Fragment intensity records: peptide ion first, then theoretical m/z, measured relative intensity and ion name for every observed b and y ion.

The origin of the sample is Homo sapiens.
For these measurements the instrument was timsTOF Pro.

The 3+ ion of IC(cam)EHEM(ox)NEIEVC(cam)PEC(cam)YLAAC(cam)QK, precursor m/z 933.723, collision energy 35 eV
435.2020	828	y3
507.2308	540	y8(2+)
530.1971	522	b8(2+)
577.2762	576	y5
586.7392	531	b9(2+)
620.2784	729	y10(2+)
651.2605	945	b10(2+)
669.2661	486	b5
700.2938	567	y11(2+)
700.7947	585	b11(2+)
749.8280	288	y12(2+)
853.4236	234	y7
893.8577	216	b14(2+)
1172.4711	252	b9
1182.9838	999	b19(2+)
1239.5497	90	y10
1301.5137	90	b10
1400.5820	522	b11

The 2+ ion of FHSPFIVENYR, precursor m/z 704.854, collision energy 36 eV
285.1346	666	b2
372.1666	205	b3
452.2252	302	y3
469.2194	113	b4
581.2678	318	y4
616.2878	364	b5
680.3362	999	y5
729.3719	118	b6
793.4203	302	y6
940.4887	113	y7
1037.5415	579	y8
1071.5258	236	b9
1124.5735	845	y9

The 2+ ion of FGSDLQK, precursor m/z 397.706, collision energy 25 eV
275.1714	749	y2
388.2554	541	y3
407.1561	999	b4
503.2824	666	y4
590.3144	555	y5
647.3359	736	y6

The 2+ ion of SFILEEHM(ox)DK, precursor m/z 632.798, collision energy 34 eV
235.1077	999	b2
348.1918	794	b3
409.1751	532	y3
461.2758	812	b4
546.2341	747	y4
590.3184	616	b5
675.2767	672	y5
719.3610	607	b6
804.3193	588	y6
856.4199	448	b7
917.4033	980	y7
1003.4553	355	b8
1030.4874	607	y8

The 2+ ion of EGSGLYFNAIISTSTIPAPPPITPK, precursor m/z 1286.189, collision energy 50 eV
345.2133	856	y3
444.2089	337	b5
555.3501	830	y5
607.2722	688	b6
652.4028	765	y6
749.4556	908	y7
754.3406	739	b7
868.3835	376	b8
917.5455	765	y9
939.4207	999	b9
1030.6295	376	y10
1052.5048	623	b10
1131.6772	324	y11
1165.5887	285	b11
1218.7092	688	y12
1319.7570	688	y13
1406.7889	143	y14

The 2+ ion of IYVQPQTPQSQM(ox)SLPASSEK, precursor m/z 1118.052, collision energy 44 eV
277.1547	349	b2
363.1874	355	y3
376.2231	306	b3
450.2195	175	y4
504.2816	999	b4
521.2566	377	y5
601.3344	273	b5
618.3093	672	y6
729.3930	279	b6
731.3934	399	y7
818.4254	180	y8
830.4407	257	b7
965.4608	126	y9
1142.5841	158	b10
1405.6627	404	y13
1417.6780	55	b12
1506.7104	60	y14

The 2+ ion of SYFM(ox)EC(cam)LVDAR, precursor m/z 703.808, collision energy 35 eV
246.1561	559	y2
361.1830	470	y3
460.2514	659	y4
545.2064	569	b4
573.3355	110	y5
733.3661	789	y6
862.4088	410	y7
1009.4442	100	y8
1046.4321	999	b8
1156.5126	260	y9

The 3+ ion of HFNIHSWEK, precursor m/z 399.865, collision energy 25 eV
276.1554	999	y2
285.1346	898	b2
325.1639	866	b5(2+)
343.6665	695	y5(2+)
368.6799	718	b6(2+)
399.1775	624	b3
457.2299	460	y7(2+)
462.2347	531	y3
512.2616	375	b4
530.7642	874	y8(2+)
549.2667	500	y4
649.3205	172	b5
686.3256	484	y5
736.3525	180	b6

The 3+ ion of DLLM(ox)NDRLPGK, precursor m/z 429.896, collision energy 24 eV
229.1183	598	b2
301.1870	598	y3
342.2024	378	b3
400.2247	385	y7(2+)
414.2711	260	y4
473.7424	669	y8(2+)
530.2844	999	y9(2+)
570.3722	425	y5
586.8264	370	y10(2+)
685.3992	205	y6
799.4421	787	y7
946.4775	212	y8

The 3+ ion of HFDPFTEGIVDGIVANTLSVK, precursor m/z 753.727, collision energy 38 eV
333.2133	503	y3
373.1689	184	b6(2+)
400.1616	612	b3
437.6901	482	b7(2+)
446.2973	360	y4
466.2009	673	b8(2+)
497.2143	360	b4
522.7429	693	b9(2+)
547.3450	985	y5
572.2771	380	b10(2+)
608.3508	754	y12(2+)
644.2827	564	b5
658.3013	401	b12(2+)
661.3879	659	y6
732.4250	931	y7
745.3304	380	b6
799.8961	333	b15(2+)
831.4935	999	y8
874.3730	340	b7
931.3945	999	b8
944.5775	340	y9
1001.5990	190	y10
1044.4785	326	b9
1116.6259	245	y11
1143.5470	163	b10
1215.6943	482	y12
1258.5739	75	b11
1315.5953	387	b12

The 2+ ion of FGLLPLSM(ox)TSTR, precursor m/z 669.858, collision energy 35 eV
318.1812	999	b3
431.2653	125	b4
464.2463	188	y4
698.3138	200	y6
908.4506	176	y8
1021.5347	184	y9

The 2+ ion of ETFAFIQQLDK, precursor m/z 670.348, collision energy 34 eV
262.1397	439	y2
378.1660	787	b3
449.2031	863	b4
503.2824	348	y4
631.3409	999	y5
744.4250	681	y6
891.4935	454	y7
962.5306	409	y8
1109.5990	363	y9

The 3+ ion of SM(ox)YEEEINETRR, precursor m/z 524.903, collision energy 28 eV
235.0747	151	b2
281.1588	93	y4(2+)
331.2201	78	y2
394.7223	148	y6(2+)
398.1380	65	b3
459.2436	203	y7(2+)
523.7649	306	y8(2+)
527.1806	101	b4
561.3104	40	y4
588.2862	529	y9(2+)
669.8179	999	y10(2+)
675.3533	156	y5
743.3356	115	y11(2+)
788.4373	81	y6
917.4799	65	y7

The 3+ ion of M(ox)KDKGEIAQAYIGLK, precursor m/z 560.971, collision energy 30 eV
260.1969	686	y2
276.1376	264	b2
317.2183	736	y3
332.7050	300	y6(2+)
353.1654	588	b6(2+)
391.1646	135	b3
396.7343	447	y7(2+)
409.7075	527	b7(2+)
430.3024	638	y4
432.2529	349	y8(2+)
445.2260	386	b8(2+)
509.2553	417	b9(2+)
519.2595	411	b4
544.7739	349	b10(2+)
576.2810	141	b5
593.3657	588	y5
626.3055	343	b11(2+)
664.4028	552	y6
703.3879	417	y13(2+)
705.3236	545	b6
792.4614	723	y7
818.4077	447	b7
863.4985	999	y8
889.4448	239	b8
1017.5034	123	b9
1105.6252	239	y10